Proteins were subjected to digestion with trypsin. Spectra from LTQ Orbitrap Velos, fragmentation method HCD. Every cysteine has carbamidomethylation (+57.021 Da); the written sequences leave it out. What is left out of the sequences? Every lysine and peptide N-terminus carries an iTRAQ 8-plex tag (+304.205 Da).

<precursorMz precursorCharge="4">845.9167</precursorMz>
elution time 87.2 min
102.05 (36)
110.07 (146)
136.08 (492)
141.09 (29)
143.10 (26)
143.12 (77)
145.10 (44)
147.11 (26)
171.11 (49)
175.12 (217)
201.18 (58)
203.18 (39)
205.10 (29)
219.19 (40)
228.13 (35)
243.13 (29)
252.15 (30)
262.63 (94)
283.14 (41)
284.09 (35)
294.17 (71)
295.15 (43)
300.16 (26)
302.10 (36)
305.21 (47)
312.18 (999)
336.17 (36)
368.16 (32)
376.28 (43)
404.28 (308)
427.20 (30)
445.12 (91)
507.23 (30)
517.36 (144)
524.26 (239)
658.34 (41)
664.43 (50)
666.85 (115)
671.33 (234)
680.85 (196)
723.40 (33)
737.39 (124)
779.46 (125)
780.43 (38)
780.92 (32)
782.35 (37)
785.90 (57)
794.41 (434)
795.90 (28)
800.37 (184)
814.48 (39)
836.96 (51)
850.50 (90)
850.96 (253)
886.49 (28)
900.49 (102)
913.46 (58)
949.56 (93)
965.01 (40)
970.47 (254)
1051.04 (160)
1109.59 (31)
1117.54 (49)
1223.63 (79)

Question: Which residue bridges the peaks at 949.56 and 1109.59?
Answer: The residue matching the gap of 160.03 is cysteine (C) with carbamidomethylation, residue mass 160.03.

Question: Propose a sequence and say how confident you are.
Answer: VLFDAVCNHLNLVEGDYFGLEFPDHR
ID confidence: high, 99%

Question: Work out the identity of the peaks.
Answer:
- y1+, 175.12
- y2+, 312.18
- y3+, 427.20
- y4+, 524.26
- y4++, 262.63
- y5+, 671.33
- y5++, 336.17
- y6+, 800.37
- y7+, 913.46
- y8+, 970.47
- y9+, 1117.54
- b1+, 404.28
- b2+, 517.36
- b3+, 664.43
- b4+, 779.46
- b5+, 850.50
- b6+, 949.56
- b7+, 1109.59
- b8+, 1223.63
- b9++, 680.85
- b10++, 737.39
- b11++, 794.41
- b12++, 850.96
- b13++, 900.49
- b14++, 965.01
- b16++, 1051.04
- y2-H2O+, 294.17
- y2-NH3+, 295.15
- y3-H2O++, 205.10
- y4-NH3+, 507.23
- y6-H2O+, 782.35
- b11-NH3++, 785.90
- a1+, 376.28
- int AV-CO, 143.12
- int AV, 171.11
- int LN, 228.13
- int LE, 243.13
- int EGD-H2O, 284.09
- int GLE, 300.16
- int EGD, 302.10
- int YFG, 368.16
- immonium E, 102.05
- immonium H, 110.07
- immonium Y, 136.08
- tag ion, 305.21

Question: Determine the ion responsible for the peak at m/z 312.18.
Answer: What appears at m/z 312.18 is y2+, namely the last 2 residues (HR), charge 1+.